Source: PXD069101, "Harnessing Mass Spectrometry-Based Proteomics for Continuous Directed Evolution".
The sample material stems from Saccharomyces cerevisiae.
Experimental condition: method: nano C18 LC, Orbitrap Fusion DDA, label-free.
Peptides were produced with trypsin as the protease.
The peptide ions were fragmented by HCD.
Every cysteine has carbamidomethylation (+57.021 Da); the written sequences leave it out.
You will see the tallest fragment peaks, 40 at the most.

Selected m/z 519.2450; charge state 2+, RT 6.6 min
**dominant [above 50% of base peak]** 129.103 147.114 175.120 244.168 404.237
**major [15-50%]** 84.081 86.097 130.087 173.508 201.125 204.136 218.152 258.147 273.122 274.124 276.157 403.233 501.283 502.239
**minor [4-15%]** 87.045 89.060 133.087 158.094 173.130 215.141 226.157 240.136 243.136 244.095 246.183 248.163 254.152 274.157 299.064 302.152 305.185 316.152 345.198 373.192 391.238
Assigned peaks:
147.114 → y1 +K
218.152 → y2 +A
305.185 → y3 +S
201.125 → b2 +TV
129.103 → y1-H2O
130.087 → y1-NH3
173.130 → a2
84.081 → immonium K-NH3
Rank 1: TVSDSENSAK, 0.90
Modifications: none; Formula: C40H68N12O20; Theoretical neutral mass: 1036.4673 Da; Mass error: +7.9 ppm; Explained intensity: 24%; Cleavages seen: 4 of 9; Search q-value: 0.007; Protein: Mitochondrial intermembrane space import and assembly protein 40 (MIA40, P36046); Residues: 243-252; Taxon: Saccharomyces cerevisiae